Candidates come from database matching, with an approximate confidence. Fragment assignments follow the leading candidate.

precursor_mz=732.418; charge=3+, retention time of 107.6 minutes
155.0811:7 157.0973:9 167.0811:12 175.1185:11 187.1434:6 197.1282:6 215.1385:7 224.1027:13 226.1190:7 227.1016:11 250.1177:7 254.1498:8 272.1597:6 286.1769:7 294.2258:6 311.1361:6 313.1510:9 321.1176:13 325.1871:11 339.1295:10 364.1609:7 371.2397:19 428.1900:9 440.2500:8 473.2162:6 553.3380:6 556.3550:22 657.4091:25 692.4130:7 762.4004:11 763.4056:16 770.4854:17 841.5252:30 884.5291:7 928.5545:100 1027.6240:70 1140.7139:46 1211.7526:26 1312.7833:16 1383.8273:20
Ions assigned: y9 (928.5545); y10 (1027.6240); y11 (1140.7139); y8 (841.5252); y12 (1211.7526); y6 (657.4091); y5 (556.3550); y14 (1383.8273); y3 (371.2397); y7 (770.4854); y13 (1312.7833); y1 (175.1185); b4-H2O (339.1295); int GPSA (313.1510); int GIT-H2O (254.1498); int IT (215.1385); int GP (155.0811); y18²⁺ (884.5291); int TIA (286.1769); y14²⁺ (692.4130); int PV (197.1282); int IT-CO (187.1434); int GIT (272.1597)
Best hit: DGPSAGITIATALVSALTGKPVR
Confidence: 0.99
Elemental formula: C96H167N27O31; Backbone bonds with an ion: 13 of 22; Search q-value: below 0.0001; Species: Priestia megaterium

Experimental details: The sample was taken from Priestia megaterium NBRC 15308 = ATCC 14581. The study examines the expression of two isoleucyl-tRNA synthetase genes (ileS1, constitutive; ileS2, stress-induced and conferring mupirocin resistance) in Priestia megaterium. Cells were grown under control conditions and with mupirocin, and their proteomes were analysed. The sample: strain: NBRC 15308 (ATCC 14581). The proteins were cleaved with trypsin. MS instrument: Q Exactive.